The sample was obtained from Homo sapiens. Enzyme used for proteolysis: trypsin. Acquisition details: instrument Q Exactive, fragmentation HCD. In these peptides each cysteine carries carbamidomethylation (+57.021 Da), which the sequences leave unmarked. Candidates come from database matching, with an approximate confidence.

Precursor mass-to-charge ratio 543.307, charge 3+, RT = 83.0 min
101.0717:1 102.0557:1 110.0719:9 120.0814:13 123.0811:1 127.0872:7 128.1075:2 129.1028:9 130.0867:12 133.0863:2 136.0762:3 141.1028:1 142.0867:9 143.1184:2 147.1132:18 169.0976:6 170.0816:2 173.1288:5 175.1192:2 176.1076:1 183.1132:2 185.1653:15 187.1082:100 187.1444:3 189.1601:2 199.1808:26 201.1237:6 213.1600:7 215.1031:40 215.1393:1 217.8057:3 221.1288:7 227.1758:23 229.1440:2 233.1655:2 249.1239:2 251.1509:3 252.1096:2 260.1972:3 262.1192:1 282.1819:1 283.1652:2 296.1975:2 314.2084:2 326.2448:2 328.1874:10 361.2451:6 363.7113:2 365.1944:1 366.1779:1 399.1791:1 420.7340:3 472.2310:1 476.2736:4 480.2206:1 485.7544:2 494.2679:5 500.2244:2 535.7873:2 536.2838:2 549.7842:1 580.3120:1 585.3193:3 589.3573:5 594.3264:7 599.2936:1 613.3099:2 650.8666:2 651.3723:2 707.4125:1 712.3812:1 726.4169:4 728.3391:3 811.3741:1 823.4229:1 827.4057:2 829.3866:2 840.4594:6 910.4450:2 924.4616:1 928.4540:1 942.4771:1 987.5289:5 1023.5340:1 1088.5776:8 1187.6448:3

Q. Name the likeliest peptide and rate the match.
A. DVLLVTFNHLDTIK
Confidence: very high

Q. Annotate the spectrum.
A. 147.11 [y1+]; 260.20 [y2+]; 361.25 [y3+]; 476.27 [y4+]; 589.36 [y5+]; 726.42 [y6+]; 363.71 [y6++]; 840.46 [y7+]; 420.73 [y7++]; 987.53 [y8+]; 494.27 [y8++]; 1088.58 [y9+]; 1187.64 [y10+]; 594.33 [y10++]; 650.87 [y11++]; 707.41 [y12++]; 215.10 [b2+]; 328.19 [b3+]; 129.10 [y1-H2O+]; 130.09 [y1-NH3+]; 485.75 [y8-NH3++]; 535.79 [y9-H2O++]; 536.28 [y9-NH3++]; 585.32 [y10-H2O++]; 187.11 [a2+]; 173.13 [internal-VT-CO]; 183.11 [internal-VT-H2O]; 185.17 [internal-VL-CO]; 187.14 [internal-TI-CO]; 199.18 [internal-LL-CO]; 201.12 [internal-VT]; 213.16 [internal-VL]; 215.14 [internal-TI]; 221.13 [internal-TF-CO]; 227.18 [internal-LL]; 249.12 [internal-TF]; 251.15 [internal-HL]; 252.11 [internal-NH]; 262.12 [internal-FN]; 296.20 [internal-LVT-H2O]; 314.21 [internal-LVT]; 326.24 [internal-VLL]; 365.19 [internal-NHL]; 366.18 [internal-HLD]; 399.18 [internal-FNH]; 480.22 [internal-NHLD]; 500.22 [internal-TFNH]; 110.07 [imm H]; 120.08 [imm F]; 651.37 [y11++ M+1]

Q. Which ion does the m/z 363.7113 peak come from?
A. The ion at m/z 363.7113 is y6++, corresponding to the last 6 residues (HLDTIK), charge 2+.